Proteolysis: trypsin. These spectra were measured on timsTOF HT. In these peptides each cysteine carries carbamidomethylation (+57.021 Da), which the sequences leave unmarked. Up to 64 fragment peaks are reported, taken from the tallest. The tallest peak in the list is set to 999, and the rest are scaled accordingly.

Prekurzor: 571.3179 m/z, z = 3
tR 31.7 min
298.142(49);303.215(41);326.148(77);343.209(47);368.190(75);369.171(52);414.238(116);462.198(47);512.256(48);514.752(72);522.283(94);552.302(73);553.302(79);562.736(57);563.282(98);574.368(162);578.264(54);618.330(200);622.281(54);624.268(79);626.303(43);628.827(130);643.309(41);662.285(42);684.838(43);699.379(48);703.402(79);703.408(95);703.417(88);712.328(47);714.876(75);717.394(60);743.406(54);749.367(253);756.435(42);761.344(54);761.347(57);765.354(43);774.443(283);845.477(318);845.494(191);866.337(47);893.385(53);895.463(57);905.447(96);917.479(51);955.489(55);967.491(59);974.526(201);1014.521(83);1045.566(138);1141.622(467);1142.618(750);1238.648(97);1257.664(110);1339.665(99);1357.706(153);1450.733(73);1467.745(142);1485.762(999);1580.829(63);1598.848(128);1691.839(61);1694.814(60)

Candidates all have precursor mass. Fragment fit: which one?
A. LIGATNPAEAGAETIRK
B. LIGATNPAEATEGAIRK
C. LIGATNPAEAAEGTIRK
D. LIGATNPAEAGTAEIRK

C
Matched fragment ions of the b and y series: 11 for A, 11 for B, 13 for C and 11 for D.

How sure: secure
Peak labels: 298.142 = internal-PAE | 303.215 = y(2)+ | 414.238 = y(8)-H2O++ | 553.302 = b(6)-NH3+ | 574.368 = y(5)+ | 628.827 = y(12)++ | 703.408 = y(6)+ | 714.876 = y(14)++ | 756.435 = y(7)-H2O+ | 774.443 = y(7)+ | 845.477 = y(8)+ | 974.526 = y(9)+ | 1045.566 = y(10)+ | 1142.618 = y(11)+ | 1238.648 = y(12)-H2O+ | 1357.706 = y(13)+ | 1467.745 = y(15)-H2O+ | 1485.762 = y(15)+ | 1580.829 = y(16)-H2O+ | 1598.848 = y(16)+